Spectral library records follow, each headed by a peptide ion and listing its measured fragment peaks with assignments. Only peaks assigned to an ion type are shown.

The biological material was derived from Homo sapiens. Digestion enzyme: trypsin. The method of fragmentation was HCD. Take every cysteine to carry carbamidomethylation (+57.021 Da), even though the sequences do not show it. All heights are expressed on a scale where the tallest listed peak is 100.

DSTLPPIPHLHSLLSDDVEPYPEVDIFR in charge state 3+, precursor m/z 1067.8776
110.072 (I=1) [imm(H)]
136.076 (I=5) [imm(Y)]
175.120 (I=4) [y1]
185.056 (I=2) [b2-H2O]
227.103 (I=3) [int(EP)]
233.129 (I=11) [int(PY-CO)]
235.119 (I=3) [int(PH)]
261.124 (I=7) [int(PY)]
286.105 (I=38) [b3-H2O]
304.115 (I=11) [b3]
308.198 (I=12) [int(LPP)]
322.189 (I=4) [y2]
326.172 (I=3) [int(VEP)]
389.206 (I=2) [a4]
399.189 (I=20) [b4-H2O]
417.204 (I=6) [b4]
435.273 (I=12) [y3]
438.237 (I=4) [y7++]
550.301 (I=7) [y4]
568.297 (I=4) [y9++]
649.370 (I=8) [y5]
706.382 (I=1) [b7-H2O]
724.391 (I=7) [b7]
778.411 (I=1) [y6]
875.467 (I=46) [y7]
919.972 (I=4) [b17++]
969.499 (I=7) [b18++]
1034.025 (I=15) [b19++]
1038.531 (I=3) [y8]
1135.583 (I=100) [y9]
1246.610 (I=7) [y10-H2O]
1264.627 (I=16) [y10]
1363.703 (I=6) [y11]
1393.221 (I=7) [y24++]
1478.711 (I=3) [y12]
Estimated confidence: high, 99%

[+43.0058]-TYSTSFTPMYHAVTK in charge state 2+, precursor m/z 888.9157
120.081 (I=5) [imm(F)]
129.102 (I=12) [y1-H2O]
130.086 (I=5) [y1-NH3]
136.075 (I=52) [imm(Y)]
145.060 (I=5) [b1]
147.112 (I=13) [y1]
248.160 (I=20) [y2]
290.113 (I=43) [b2-H2O]
308.123 (I=13) [b2]
347.228 (I=8) [y3]
367.161 (I=6) [a3]
377.144 (I=28) [b3-H2O]
395.155 (I=19) [b3]
418.266 (I=11) [y4]
473.741 (I=5) [y8++]
478.192 (I=34) [b4-H2O]
555.323 (I=17) [y5]
565.223 (I=27) [b5-H2O]
600.256 (I=5) [int(PMYHA)]
641.314 (I=6) [y11++]
691.842 (I=7) [y12++]
712.292 (I=11) [b6-H2O]
718.383 (I=8) [y6]
735.356 (I=10) [y13++]
816.887 (I=8) [y14++]
831.346 (I=6) [b7]
879.908 (I=6) [p-H2O++]
880.410 (I=8) [p-H2O++ isotope]
946.479 (I=100) [y8]
1047.526 (I=52) [y9]
1194.594 (I=32) [y10]
1281.629 (I=33) [y11]
1382.672 (I=22) [y12]
1469.707 (I=12) [y13]
1529.681 (I=5) [b13]
Estimated confidence: high, 99%

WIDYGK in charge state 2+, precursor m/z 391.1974
129.102 (I=22) [y1-H2O]
130.086 (I=9) [y1-NH3]
136.076 (I=8) [imm(Y)]
147.113 (I=13) [y1]
159.092 (I=47) [imm(W)]
186.124 (I=10) [y2-H2O]
187.107 (I=2) [y2-NH3]
204.134 (I=33) [y2]
229.118 (I=2) [int(ID)]
251.103 (I=5) [int(DY-CO)]
272.175 (I=54) [a2]
279.097 (I=3) [int(DY)]
300.171 (I=6) [b2]
336.118 (I=2) [int(DYG)]
349.186 (I=2) [y3-H2O]
367.197 (I=95) [y3]
382.684 (I=37) [p-NH3++]
415.197 (I=2) [b3]
449.203 (I=2) [int(IDYG)]
464.214 (I=6) [y4-H2O]
465.199 (I=7) [y4-NH3]
482.224 (I=100) [y4]
577.298 (I=4) [y5-H2O]
595.309 (I=80) [y5]
Estimated confidence: high, 99%